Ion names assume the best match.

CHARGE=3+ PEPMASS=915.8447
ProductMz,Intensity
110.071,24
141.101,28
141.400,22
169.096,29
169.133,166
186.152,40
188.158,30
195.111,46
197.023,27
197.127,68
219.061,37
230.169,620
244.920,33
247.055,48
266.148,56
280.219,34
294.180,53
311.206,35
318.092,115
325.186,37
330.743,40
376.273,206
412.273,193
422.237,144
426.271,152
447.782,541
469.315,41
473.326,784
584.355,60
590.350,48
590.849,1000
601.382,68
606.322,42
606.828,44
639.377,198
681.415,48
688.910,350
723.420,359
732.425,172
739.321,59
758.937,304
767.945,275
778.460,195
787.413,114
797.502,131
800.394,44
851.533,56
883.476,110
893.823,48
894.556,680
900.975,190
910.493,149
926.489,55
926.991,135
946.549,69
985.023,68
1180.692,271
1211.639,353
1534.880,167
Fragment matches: 376.273 = y1 +K[+229.1629], 473.326 = y2 +P, 601.382 = y3 +Q, 797.502 = y5 +PV, 894.556 = y6 +P, 447.782 = y6++, 1211.639 = y9 +PC[+45.9877]A, 606.322 = y9++, 851.533 = b3 +[+229.1629]-K[+229.1629]TY, 426.271 = b3++, 1180.692 = b6 +ITD, 590.849 = b6++, 639.377 = b7++ +P, 688.910 = b8++ +V, 732.425 = b9++ +S, 1534.880 = b10 +A, 767.945 = b10++, 926.489 = b13++ +PC[+45.9877]A, 584.355 = y3-NH3, 723.420 = b9-H2O++, 758.937 = b10-H2O++, 141.101 = AP-CO internal, 169.096 = AP internal, 169.133 = PV-CO internal, 195.111 = PP internal, 197.127 = PV internal, 219.061 = PC[+45.9877]-CO internal, 247.055 = PC[+45.9877] internal, 266.148 = APP internal, 294.180 = PPV internal, 318.092 = APC[+45.9877] internal, 325.186 = PVQ internal, 422.237 = PPVQ internal, 230.169 = whole tag, 606.828 = y9++ 13C
What it could be:
  [+229.1629]-K[+229.1629]TYITDPVSAPC[+45.9877]APPVQPK[+229.1629], 99%
Calculated mass: 2744.5214 Da
Precursor mass error: -3.3 ppm
Bonds covered: 11 of 18
Organism: Rattus norvegicus
Stretches of unproven order: K1-Y3, I4-D6, P11-A13, P15-V16

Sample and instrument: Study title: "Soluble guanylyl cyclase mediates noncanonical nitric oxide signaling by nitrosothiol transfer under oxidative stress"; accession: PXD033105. The study covers Mus musculus and Rattus norvegicus. Proteolysis: trypsin. Data were collected on Q Exactive HF.